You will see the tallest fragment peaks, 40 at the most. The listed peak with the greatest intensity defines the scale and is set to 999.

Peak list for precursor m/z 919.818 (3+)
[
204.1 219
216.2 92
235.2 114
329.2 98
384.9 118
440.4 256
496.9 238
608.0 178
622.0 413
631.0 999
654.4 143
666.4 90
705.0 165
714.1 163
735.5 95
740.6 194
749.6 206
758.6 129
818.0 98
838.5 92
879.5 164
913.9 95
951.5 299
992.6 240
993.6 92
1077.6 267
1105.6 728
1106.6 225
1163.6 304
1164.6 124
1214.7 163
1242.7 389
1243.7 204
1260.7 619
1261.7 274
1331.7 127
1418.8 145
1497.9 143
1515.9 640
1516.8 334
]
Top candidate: TARPNNPQLLHPSAPPDLTASAGIYR
Posterior probability: 99%
Modifications: none; Calculated monoisotopic mass: 2756.4358 Da; Explained intensity: 89%; Backbone bonds with an ion: 13 of 25; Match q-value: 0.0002; Protein's organism: Mus musculus; Stretches of unproven order: T1-R3, P4-N6, P7-Q8, P16-D17, T19-A20, S21-R26
Peak identities: 666.4 [y6] | 838.5 [y8] | 951.5 [y9] | 1163.6 [y11] | 1260.7 [y12] | 631.0 [y12^2+] | 1331.7 [y13] | 1418.8 [y14] | 1515.9 [y15] | 758.6 [y15^2+] | 329.2 [b3] | 654.4 [b6] | 879.5 [b8] | 440.4 [b8^2+] | 992.6 [b9] | 496.9 [b9^2+] | 1105.6 [b10] | 1242.7 [b11] | 622.0 [b11^2+] | 714.1 [b13^2+] | 1497.9 [b14] | 818.0 [y16-H2O^2+] | 705.0 [b13-H2O^2+] | 740.6 [b14-H2O^2+] | 1077.6 [a10] | 1214.7 [a11] | 749.6 [b14^2+ or y15-H2O^2+] | 913.9 [parent-H2O^3+] | 993.6 [b9 iso1] | 1106.6 [b10 iso1] | 1164.6 [y11 iso1] | 1261.7 [y12 iso1] | 1516.8 [y15 iso1]

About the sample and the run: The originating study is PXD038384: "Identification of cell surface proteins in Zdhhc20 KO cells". Organism: Mus musculus. Recorded for this sample: material: pancreatic cancer cells; genotype: wild type (parental); extract: cell surface biotinylation enrichment. Proteolytic enzyme: trypsin. Fragmentation was carried out by HCD, with Orbitrap Fusion Lumos as the instrument. The fragment scans are low resolution (about ±0.5 m/z).